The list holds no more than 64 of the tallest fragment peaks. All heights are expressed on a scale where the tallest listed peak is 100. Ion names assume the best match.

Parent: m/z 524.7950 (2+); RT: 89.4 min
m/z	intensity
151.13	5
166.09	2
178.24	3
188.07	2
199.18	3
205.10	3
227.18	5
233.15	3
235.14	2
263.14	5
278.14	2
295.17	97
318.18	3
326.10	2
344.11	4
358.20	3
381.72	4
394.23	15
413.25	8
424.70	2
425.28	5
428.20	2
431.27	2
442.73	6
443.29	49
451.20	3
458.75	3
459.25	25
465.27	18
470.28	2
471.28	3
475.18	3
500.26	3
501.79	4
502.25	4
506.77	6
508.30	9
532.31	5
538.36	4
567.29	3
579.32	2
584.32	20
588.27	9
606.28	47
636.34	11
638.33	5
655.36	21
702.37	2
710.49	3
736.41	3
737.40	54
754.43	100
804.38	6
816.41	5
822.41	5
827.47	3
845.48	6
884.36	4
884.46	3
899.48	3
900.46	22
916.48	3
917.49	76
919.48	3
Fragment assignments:
m/z 295.17: y2 +YL
m/z 394.23: y3 +V
m/z 465.27: y4 +A
m/z 579.32: y5 +N
m/z 636.34: y6 +G
m/z 822.41: y7 +W
m/z 227.18: b2 +LL
m/z 413.25: b3 +W
m/z 470.28: b4 +G
m/z 584.32: b5 +N
m/z 655.36: b6 +A
m/z 754.43: b7 +V
m/z 917.49: b8 +Y
m/z 567.29: b5-NH3
m/z 638.33: b6-NH3
m/z 736.41: b7-H2O
m/z 737.40: b7-NH3
m/z 899.48: b8-H2O
m/z 900.46: b8-NH3
m/z 199.18: a2
m/z 235.14: int. VY-CO
m/z 263.14: int. VY
Sequence: LLWGNAVYL
Estimated confidence: 0.99
PTMs: none | Elemental formula: C52H77N11O12 | Monoisotopic mass: 1047.5753 Da | Precursor mass error: +0.1 ppm | Share of listed intensity explained: 64% | Bond coverage: 7 of 8 | Source protein: Kinesin-like protein KIF1B (KIF1B, O60333) | Species: Homo sapiens

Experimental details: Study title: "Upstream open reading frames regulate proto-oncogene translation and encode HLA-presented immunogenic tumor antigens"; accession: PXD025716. Species sampled: Homo sapiens. No digest: the peptides were measured without adding a protease. The data were collected using CID fragmentation.